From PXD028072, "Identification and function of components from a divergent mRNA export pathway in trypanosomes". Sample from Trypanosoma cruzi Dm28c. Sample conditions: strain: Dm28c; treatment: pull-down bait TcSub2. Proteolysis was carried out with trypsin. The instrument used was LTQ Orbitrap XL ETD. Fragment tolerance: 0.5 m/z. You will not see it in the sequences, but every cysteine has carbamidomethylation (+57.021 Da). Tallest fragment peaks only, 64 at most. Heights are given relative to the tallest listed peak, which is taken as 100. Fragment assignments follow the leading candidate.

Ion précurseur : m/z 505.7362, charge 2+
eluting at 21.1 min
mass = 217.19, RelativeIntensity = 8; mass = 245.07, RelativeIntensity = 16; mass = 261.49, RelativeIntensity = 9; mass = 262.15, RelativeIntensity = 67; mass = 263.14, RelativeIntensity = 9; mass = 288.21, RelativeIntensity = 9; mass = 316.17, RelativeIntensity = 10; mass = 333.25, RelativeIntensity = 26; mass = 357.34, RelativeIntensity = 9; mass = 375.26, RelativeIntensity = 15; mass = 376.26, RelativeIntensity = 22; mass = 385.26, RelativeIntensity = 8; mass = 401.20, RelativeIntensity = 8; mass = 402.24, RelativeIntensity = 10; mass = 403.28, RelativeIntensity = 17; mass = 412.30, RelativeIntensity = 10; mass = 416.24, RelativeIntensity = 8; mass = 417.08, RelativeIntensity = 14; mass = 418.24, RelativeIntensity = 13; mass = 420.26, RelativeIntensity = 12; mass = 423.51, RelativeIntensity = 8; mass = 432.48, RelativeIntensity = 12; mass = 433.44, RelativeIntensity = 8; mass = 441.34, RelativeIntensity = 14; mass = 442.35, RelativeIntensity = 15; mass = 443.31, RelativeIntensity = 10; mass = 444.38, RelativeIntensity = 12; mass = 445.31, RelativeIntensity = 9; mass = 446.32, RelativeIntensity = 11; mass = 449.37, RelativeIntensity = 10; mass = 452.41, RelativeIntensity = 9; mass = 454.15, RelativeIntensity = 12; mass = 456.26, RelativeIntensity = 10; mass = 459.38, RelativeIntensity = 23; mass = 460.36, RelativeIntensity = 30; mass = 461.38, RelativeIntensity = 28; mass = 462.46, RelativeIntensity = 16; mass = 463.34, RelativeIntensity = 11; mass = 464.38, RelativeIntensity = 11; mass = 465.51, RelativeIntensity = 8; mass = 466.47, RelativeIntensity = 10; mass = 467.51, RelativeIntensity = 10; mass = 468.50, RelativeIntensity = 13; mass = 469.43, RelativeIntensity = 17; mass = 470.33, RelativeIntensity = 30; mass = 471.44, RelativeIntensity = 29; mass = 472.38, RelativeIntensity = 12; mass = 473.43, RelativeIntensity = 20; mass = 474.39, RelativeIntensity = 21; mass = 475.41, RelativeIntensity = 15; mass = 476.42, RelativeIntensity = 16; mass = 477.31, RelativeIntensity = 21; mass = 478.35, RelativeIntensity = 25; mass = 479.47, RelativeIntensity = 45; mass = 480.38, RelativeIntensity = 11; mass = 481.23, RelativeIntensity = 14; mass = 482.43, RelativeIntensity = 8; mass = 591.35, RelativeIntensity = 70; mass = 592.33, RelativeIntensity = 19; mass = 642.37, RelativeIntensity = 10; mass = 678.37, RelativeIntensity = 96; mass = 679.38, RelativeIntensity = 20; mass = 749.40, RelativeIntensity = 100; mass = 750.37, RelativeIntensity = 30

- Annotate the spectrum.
  b2 or y2 = 262.15 | b3-NH3 = 316.17 | b3 = 333.25 | y3 = 376.26 | b4-H2O = 402.24 | b4 = 420.26 | y5 = 591.35 | y5 iso1 = 592.33 | y6 = 678.37 | y6 iso1 = 679.38 | y7 = 749.40 | y7 iso1 = 750.37

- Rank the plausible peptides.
  1. FNASSQNSR (prob. 99%)

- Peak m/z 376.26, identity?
  The m/z 376.26 peak is y3, meaning the last 3 residues (NSR), charge 1+.

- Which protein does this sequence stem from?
  Cyclin 12, L-type (TCDM_03507, V5BNQ3), residues 557 to 565.